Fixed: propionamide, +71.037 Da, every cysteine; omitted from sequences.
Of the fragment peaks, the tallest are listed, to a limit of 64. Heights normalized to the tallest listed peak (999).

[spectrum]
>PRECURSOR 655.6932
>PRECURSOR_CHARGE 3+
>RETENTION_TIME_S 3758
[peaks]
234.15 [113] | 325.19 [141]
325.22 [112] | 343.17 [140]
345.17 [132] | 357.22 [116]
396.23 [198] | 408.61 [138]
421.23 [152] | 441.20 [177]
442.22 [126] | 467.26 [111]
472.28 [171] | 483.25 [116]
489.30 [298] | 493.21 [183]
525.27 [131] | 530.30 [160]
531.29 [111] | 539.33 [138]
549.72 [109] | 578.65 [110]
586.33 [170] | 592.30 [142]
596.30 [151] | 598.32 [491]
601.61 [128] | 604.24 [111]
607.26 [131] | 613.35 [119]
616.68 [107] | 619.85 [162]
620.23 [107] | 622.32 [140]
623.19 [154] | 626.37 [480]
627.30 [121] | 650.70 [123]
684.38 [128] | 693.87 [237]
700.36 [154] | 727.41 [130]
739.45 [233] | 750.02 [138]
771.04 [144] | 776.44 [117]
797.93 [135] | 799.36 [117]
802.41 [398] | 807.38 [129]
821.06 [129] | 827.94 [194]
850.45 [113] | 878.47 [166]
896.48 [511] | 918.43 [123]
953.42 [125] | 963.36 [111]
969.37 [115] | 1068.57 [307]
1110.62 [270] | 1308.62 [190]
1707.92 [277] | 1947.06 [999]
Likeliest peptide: EKIDQLQEELLHTQLK, fairly high
PTMs: none
Elemental formula: C86H145N23O29
Precursor mass error: -0.0 ppm
Explained intensity: 20%
Bonds covered: 7 of 15
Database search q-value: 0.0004
Protein: Dynamin-like GTPase OPA1, mitochondrial (OPA1, O60313)
Protein positions: 213-228
Identified fragments:
489.30 → y4
626.37 → y5
739.45 → y6
1110.62 → y9
619.85 → y10 2+
797.93 → y13 2+
1707.92 → y14
727.41 → b6
472.28 → y4-NH3
596.30 → b5-H2O

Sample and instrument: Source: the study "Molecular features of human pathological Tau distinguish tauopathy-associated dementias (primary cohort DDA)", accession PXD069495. The sample comes from Homo sapiens. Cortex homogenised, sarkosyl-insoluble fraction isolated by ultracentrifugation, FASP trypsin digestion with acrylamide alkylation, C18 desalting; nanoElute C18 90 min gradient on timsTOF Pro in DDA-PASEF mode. Sample conditions: material: cerebral cortex; clinical group: chronic traumatic encephalopathy; extract: sarkosyl-insoluble fraction. The digest was prepared with trypsin. Measured on timsTOF Pro.